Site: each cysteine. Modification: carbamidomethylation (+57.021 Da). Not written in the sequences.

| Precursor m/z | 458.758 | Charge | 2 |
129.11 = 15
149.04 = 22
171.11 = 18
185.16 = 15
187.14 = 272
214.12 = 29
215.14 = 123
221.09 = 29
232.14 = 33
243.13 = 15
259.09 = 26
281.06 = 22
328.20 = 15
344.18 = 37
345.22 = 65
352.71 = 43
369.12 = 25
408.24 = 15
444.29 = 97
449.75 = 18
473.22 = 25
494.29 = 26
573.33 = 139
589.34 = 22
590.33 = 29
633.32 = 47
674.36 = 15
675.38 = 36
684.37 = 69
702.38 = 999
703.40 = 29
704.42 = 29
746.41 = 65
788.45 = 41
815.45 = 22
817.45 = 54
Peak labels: {"y2 +GR": 232.14, "y3 +I": 345.22, "y4 +V": 444.29, "y5 +E": 573.33, "y6 +E": 702.38, "y7 +I": 815.45, "y7^2": 408.24, "b2 +TI": 215.14, "b3 +E": 344.18, "b4 +E": 473.22, "y3-NH3": 328.20, "y6-H2O": 684.37, "a2": 187.14, "parent-H2O^2": 449.75, "internal IG": 171.11, "internal IE": 243.13, "internal EE": 259.09}
Best match: TIEEVIGR, very strong
Modifications: none
Molecular formula: C39H69N11O14
Bond coverage: 6 of 7
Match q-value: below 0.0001
Neutral mass: 915.501 Da

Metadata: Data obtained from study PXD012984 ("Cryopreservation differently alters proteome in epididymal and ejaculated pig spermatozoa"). Sample species: Sus scrofa domesticus. The sample: material: spermatozoa. The peptides result from digestion with trypsin. The data come from TripleTOF 5600.